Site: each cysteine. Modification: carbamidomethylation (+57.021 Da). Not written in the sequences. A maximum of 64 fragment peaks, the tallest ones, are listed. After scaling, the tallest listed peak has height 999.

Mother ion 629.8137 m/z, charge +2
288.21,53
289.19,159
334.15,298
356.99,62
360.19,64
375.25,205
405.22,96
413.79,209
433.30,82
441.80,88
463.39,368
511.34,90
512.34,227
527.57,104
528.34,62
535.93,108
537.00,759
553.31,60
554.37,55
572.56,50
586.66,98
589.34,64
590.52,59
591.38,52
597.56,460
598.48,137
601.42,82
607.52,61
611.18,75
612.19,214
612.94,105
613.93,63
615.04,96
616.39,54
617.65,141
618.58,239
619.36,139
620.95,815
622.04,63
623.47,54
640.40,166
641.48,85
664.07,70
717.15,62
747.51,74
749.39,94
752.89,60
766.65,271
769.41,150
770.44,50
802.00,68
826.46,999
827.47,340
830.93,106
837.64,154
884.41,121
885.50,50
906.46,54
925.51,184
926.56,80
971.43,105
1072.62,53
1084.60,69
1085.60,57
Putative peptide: GEFVGEQHSIR [0.99]
PTMs: none; Chemical formula: C54H83N17O18; Calculated mass: 1257.6102 Da; Error: +2.1 ppm; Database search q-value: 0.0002; From protein: ubiquitinyl hydrolase 1 (CHLRE_07g336200v5, A0A2K3DKA3); Protein positions: 938-948; Protein's organism: Chlamydomonas reinhardtii; Stretches of unproven order: G1-E2
Peaks accounted for: 826.46: y7, 620.95: precursor-H2O²⁺, 537.00: y9²⁺, 463.39: y8²⁺, 827.47: y7 M+1, 334.15: b3, 512.34: y4, 413.79: y7²⁺, 375.25: y3, 925.51: y8, 640.40: y5, 769.41: y6, 884.41: b8, 971.43: b9, 405.22: a4, 641.48: y5 M+1, 433.30: b4, 601.42: y10²⁺ or b6-H2O, 926.56: y8 M+1, 1084.60: b10, 1085.60: b10 M+1, 1072.62: y9, 288.21: y2, 885.50: b8 M+1, 770.44: y6 M+1

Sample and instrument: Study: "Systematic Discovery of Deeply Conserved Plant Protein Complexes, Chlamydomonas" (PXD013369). The sample was sourced from Chlamydomonas reinhardtii. Conditions of this sample: run type: fraction series; strain: UTEX 2337 (cell wall-less); material: whole cells; extract: nuclear extract (CelLytic PN kit); method: size exclusion fractionation (BioSep-SEC-s4000), Orbitrap Fusion; fraction: 27. The protease here was trypsin. Fragment masses are of low resolution, good to about 0.5 m/z.